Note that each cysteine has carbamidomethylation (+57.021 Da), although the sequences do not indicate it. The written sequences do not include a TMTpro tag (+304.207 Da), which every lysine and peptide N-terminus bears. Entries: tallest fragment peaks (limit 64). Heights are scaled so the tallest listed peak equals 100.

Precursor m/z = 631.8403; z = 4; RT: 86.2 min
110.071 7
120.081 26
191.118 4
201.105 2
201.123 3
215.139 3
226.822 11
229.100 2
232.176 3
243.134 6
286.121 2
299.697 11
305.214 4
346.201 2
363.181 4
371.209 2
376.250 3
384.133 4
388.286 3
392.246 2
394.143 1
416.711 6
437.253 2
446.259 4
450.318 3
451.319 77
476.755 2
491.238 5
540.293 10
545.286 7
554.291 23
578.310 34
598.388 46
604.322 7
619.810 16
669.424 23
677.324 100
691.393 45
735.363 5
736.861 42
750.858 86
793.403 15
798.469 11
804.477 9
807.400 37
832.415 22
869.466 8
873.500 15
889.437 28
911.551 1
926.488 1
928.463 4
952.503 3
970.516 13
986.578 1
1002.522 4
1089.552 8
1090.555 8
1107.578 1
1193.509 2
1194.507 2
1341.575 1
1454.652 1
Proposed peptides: {"ATYTQTHMDFIIEAFK": 0.99}
Intensity explained: 63%
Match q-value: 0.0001
Precursor neutral mass: 2523.332 Da
Residues whose order the peaks leave open: T2-Q5
Matched peaks:
imm(H)	110.071
imm(F)	120.081
int IE-CO	215.139
int IE	243.134
y2++	299.697
tag ion	305.214
b1	376.250
int HMD	384.133
int MDF	394.143
y1	451.319
b7-H2O++	545.286
b7++	554.291
y2	598.388
b8++	619.810
y3	669.424
b9++	677.324
b10++	750.858
y4	798.469
b11++	807.400
b5	869.466
y5	911.551
b13++	928.463
b6-H2O	952.503
b6	970.516
b7-NH3	1090.555
b7	1107.578

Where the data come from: Protease for the digest: trypsin. The spectra were recorded on Orbitrap Fusion Lumos.